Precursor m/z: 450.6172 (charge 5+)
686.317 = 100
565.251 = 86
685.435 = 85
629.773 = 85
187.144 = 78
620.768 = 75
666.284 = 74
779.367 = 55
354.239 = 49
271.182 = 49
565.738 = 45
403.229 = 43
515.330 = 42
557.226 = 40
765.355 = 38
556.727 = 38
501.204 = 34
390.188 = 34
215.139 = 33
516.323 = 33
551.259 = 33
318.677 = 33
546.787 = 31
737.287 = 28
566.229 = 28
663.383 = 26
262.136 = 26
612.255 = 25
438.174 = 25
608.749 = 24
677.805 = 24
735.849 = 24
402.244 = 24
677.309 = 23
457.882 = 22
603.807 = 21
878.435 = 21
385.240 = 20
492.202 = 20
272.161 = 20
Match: LGEHNIDVLEGNEQFINAAK with a calcium ion in place of two protons (+37.947 Da); the site is not settled, low
Neutral mass: 2248.050 Da
Marked peaks: a3+ 272.161 | b7++ 390.188 | y4+ 403.229 | internal GEHN 438.174 | b5+ 551.259 | y10++ 565.251 | y11-H2O++ 620.768 | y11++ 629.773 | y6+ 663.383 | y12-H2O++ 677.309 | y12-NH3++ 677.805 | y12++ 686.317 | y13++ 735.849 | b7+ 779.367 | b8+ 878.435

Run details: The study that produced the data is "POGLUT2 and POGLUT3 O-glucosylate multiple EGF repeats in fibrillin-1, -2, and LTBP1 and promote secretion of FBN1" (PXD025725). The origin of the sample is Homo sapiens. Experimental condition: strain: HEK293T; material: recombinant protein purified from conditioned medium; genotype: wild type; protein: FBN1 C-terminal fragment. The proteins had been digested by trypsin. Recorded with HCD fragmentation (instrument: Q Exactive).